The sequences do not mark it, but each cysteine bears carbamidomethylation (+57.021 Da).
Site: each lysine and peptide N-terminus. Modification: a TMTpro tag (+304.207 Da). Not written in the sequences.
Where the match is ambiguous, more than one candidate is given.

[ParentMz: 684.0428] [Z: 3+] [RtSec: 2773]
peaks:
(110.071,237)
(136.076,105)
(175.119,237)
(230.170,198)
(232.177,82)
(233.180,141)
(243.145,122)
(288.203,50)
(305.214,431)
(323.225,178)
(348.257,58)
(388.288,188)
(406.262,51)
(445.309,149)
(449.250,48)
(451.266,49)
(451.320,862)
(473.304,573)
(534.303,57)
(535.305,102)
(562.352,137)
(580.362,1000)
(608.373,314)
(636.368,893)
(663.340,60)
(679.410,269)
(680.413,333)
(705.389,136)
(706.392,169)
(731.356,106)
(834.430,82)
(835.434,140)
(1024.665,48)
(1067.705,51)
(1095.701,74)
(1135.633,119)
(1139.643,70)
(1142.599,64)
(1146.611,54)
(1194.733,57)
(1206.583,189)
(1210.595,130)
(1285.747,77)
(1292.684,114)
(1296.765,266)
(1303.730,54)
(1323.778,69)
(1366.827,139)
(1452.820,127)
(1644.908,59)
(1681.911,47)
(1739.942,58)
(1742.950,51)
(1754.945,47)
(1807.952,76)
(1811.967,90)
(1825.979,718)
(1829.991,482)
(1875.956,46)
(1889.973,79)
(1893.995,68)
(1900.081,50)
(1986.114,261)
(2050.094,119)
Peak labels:
| m/z | ion |
|---|---|
| 136.08 | imm Y |
| 175.12 | y1 |
| 288.20 | y2 |
| 305.21 | tag ion |
| 406.26 | b1 |
| 451.27 | y3 |
| 534.30 | y4-CH4SO |
| 535.31 | b2 |
| 1194.73 | b5 |
| 1323.78 | b6 |
| 1452.82 | b7 |
Ranked matches:
  TELNKEEM[Oxidation]YIR [0.90]
Mods: oxidation on M8; Precursor error: +0.2 ppm; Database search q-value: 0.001; From protein: Dedicator of cytokinesis protein 4 (Dock4, A0A8I5ZNR8); Position in protein: 1200-1210; Organism: Rattus norvegicus; Measured neutral mass: 2049.107 Da; Residues whose order the peaks leave open: L3-K5

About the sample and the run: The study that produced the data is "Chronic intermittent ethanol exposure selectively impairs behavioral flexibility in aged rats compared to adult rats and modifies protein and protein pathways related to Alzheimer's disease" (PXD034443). In terms of species, the sample is from Rattus norvegicus. Conditions of this sample: material: hippocampus; time: aged (70 weeks old at start); tmt mix: ethanol gavage and water gavage rats; fraction: 22. The protease used was trypsin. Measured on Q Exactive HF.